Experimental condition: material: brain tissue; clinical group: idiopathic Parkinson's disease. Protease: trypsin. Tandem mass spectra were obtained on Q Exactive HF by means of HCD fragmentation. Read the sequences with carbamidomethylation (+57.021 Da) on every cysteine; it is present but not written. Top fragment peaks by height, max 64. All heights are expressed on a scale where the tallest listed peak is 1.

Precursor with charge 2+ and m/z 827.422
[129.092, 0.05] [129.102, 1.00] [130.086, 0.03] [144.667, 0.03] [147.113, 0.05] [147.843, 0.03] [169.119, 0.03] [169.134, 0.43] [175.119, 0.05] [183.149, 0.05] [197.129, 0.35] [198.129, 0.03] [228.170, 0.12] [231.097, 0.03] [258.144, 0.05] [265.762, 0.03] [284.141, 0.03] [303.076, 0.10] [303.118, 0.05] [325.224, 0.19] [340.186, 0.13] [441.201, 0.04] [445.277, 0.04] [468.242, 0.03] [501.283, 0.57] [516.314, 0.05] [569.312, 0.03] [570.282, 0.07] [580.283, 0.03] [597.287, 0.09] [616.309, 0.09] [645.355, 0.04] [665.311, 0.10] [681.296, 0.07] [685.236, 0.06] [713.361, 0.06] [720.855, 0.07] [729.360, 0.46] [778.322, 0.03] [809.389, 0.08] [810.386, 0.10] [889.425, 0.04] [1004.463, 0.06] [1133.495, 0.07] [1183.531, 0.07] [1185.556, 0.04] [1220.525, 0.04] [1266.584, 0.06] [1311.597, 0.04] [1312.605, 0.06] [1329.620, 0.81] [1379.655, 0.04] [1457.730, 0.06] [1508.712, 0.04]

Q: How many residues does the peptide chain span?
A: It contains 15 residues.

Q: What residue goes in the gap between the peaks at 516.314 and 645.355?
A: Between the peaks lies a gap of 129.041, matching glutamate (E), for which the residue mass is 129.043.

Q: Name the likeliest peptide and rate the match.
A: PVKPVEDEDEAGLQK - 99%

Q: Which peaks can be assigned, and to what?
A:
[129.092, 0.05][unassigned] [129.102, 1.00][y1-H2O+] [130.086, 0.03][y1-NH3+] [144.667, 0.03][unassigned] [147.113, 0.05][y1+] [147.843, 0.03][unassigned] [169.119, 0.03][unassigned] [169.134, 0.43][a2+] [175.119, 0.05][unassigned] [183.149, 0.05][unassigned] [197.129, 0.35][b2+] [198.129, 0.03][unassigned] [228.170, 0.12][internal-VK] [231.097, 0.03][unassigned] [258.144, 0.05][y2-NH3+] [265.762, 0.03][unassigned] [284.141, 0.03][unassigned] [303.076, 0.10][unassigned] [303.118, 0.05][unassigned] [325.224, 0.19][b3+] [340.186, 0.13][unassigned] [441.201, 0.04][internal-PVED] [445.277, 0.04][y4+] [468.242, 0.03][unassigned] [501.283, 0.57][unassigned] [516.314, 0.05][y5+] [569.312, 0.03][unassigned] [570.282, 0.07][unassigned] [580.283, 0.03][unassigned] [597.287, 0.09][unassigned] [616.309, 0.09][unassigned] [645.355, 0.04][y6+] [665.311, 0.10][y12++] [681.296, 0.07][unassigned] [685.236, 0.06][unassigned] [713.361, 0.06][unassigned] [720.855, 0.07][unassigned] [729.360, 0.46][y13++] [778.322, 0.03][unassigned] [809.389, 0.08][unassigned] [810.386, 0.10][unassigned] [889.425, 0.04][y8+] [1004.463, 0.06][y9+] [1133.495, 0.07][y10+] [1183.531, 0.07][unassigned] [1185.556, 0.04][unassigned] [1220.525, 0.04][unassigned] [1266.584, 0.06][b12+] [1311.597, 0.04][y12-H2O+] [1312.605, 0.06][y12-H2O+ 13C] [1329.620, 0.81][y12+] [1379.655, 0.04][b13+] [1457.730, 0.06][unassigned] [1508.712, 0.04][unassigned]

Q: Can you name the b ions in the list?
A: b2, b3, b12 and b13.

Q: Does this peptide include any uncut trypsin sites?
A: Count: 0.

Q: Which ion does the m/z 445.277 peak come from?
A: m/z 445.277 is due to y4+, that is, the last 4 residues (GLQK), charge 1+.

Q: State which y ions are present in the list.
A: y1, y4, y5, y6, y8, y9, y10, y12 and y13.